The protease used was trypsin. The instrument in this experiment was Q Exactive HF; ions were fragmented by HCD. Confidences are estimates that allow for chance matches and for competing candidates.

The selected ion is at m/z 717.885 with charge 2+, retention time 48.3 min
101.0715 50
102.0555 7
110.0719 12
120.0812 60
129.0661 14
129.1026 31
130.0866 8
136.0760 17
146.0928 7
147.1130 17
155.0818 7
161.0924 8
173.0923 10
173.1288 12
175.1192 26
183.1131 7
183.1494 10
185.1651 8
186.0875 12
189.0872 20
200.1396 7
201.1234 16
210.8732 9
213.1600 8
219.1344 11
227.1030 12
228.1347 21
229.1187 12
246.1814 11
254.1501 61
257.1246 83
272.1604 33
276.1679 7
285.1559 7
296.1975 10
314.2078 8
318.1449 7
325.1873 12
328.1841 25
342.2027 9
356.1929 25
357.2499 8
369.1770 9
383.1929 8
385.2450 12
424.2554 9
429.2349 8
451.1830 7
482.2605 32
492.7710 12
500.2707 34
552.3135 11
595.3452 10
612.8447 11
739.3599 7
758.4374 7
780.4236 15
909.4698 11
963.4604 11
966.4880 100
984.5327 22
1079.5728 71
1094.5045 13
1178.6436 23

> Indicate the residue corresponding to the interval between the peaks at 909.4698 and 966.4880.
The observed gap, 57.0182, agrees with the residue mass of glycine (G), 57.0215.

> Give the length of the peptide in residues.
It contains 13 residues.

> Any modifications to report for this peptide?
The answer is no.

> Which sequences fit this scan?
AGQVLGEEVYTLR
Estimated confidence: confident, 99%
Other possibilities: none

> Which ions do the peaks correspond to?
966.4880 is y8 | 257.1246 is b3 | 1079.5728 is y9 | 101.0715 is a2 | 175.1192 is y1 | 356.1929 is b4 | 1178.6436 is y10 | 136.0760 is imm Y | 780.4236 is y6 | 129.0661 is b2 | 552.3135 is y4 | 909.4698 is y7 | 102.0555 is imm E | 285.1559 is int(GQV)

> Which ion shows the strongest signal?
Identity of m/z 966.4880: y8 - the last 8 residues (GEEVYTLR), charge 1+.

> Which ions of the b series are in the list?
b2, b3 and b4.

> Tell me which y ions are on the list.
y1, y4, y6, y7, y8, y9 and y10.